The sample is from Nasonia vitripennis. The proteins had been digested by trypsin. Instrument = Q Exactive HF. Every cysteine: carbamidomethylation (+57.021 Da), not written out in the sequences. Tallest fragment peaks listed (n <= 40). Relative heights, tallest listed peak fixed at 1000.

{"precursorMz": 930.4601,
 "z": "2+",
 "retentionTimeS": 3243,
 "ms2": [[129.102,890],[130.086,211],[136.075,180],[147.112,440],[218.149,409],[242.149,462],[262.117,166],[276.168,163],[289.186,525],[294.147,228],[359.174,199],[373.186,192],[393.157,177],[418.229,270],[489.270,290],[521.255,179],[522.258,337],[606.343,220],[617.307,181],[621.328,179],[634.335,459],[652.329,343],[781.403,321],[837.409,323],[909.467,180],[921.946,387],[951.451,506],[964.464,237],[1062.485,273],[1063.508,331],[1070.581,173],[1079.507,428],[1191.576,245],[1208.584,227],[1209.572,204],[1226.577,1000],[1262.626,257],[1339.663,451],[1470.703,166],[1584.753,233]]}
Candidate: KFNMLFQNGQYAEAAK
Certainty: 99%
Competing matches: none
Monoisotopic mass: 1858.9036 Da
Precursor mass error: +1.1 ppm
Intensity explained: 82%
Bonds covered: 13 of 15
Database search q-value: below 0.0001
Protein: Clathrin heavy chain (100114717, A0A7M7LK07)
Protein's organism: Nasonia vitripennis
Measured neutral mass: 1858.906 Da
Fragment assignments:
129.102,y1-H2O
130.086,y1-NH3
136.075,imm Y
147.112,y1
218.149,y2
262.117,FN internal
276.168,b2
289.186,y3
359.174,NML internal
373.186,b3-NH3
393.157,FNM internal
418.229,y4
489.270,y5
521.255,b4
606.343,a5
617.307,b5-NH3
634.335,b5
652.329,y6
781.403,b6
837.409,y8
909.467,b7
921.946,prec-NH3++
951.451,y9
1062.485,y10-NH3
1063.508,b9-NH3
1079.507,y10
1208.584,b10
1226.577,y11
1339.663,y12
1470.703,y13
1584.753,y14